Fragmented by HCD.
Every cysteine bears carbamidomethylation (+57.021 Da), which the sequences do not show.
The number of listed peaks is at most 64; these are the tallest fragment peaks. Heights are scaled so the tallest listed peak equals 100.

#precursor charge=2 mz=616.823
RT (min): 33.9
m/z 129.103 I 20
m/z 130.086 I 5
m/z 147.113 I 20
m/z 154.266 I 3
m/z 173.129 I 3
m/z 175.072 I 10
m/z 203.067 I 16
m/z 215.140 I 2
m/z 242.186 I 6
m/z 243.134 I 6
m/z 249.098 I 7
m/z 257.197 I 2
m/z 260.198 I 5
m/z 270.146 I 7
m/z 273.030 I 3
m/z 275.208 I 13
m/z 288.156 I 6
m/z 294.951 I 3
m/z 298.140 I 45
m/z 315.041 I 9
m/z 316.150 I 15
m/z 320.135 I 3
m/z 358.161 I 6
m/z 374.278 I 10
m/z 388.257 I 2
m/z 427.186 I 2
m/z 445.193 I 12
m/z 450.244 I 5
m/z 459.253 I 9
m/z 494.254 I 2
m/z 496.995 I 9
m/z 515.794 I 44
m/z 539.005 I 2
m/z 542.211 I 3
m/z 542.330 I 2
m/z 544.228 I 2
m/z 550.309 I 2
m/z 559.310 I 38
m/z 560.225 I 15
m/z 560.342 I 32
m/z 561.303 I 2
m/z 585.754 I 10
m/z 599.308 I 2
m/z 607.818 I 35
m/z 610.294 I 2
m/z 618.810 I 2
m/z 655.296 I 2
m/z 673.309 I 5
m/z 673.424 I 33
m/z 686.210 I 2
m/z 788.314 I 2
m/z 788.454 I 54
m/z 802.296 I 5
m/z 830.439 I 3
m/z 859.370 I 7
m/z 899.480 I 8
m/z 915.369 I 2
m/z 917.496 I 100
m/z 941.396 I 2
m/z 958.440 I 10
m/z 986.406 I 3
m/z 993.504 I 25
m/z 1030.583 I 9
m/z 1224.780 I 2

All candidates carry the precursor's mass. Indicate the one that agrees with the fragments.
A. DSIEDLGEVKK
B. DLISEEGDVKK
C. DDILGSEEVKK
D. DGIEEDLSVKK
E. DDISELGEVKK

Option: A; peptide: DSIEDLGEVKK. Matched b and y fragment ions: 18 for A, 6 for B, 6 for C, 7 for D and 10 for E.

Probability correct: 0.99
Fragment assignments: 917.496 y8, 788.454 y7, 298.140 b3-H2O, 515.794 y9^2+, 559.310 y10^2+, 607.818 parent-H2O^2+, 673.424 y6, 560.342 y5, 129.103 y1-H2O, 147.113 y1, 203.067 b2, 316.150 b3, 560.225 b5, 275.208 y2, 445.193 b4, 958.440 b9, 175.072 a2, 374.278 y3, 1030.583 y9, 459.253 y8^2+, 899.480 y8-H2O, 859.370 b8, 243.134 internal IE, 358.161 internal IED, 288.156 a3, 450.244 y8-H2O^2+, 130.086 y1-NH3, 673.309 b6, 542.211 b5-H2O, 550.309 y10-H2O^2+, 215.140 internal IE-CO, 427.186 b4-H2O, 257.197 y2-H2O, 542.330 y5-H2O, 655.296 b6-H2O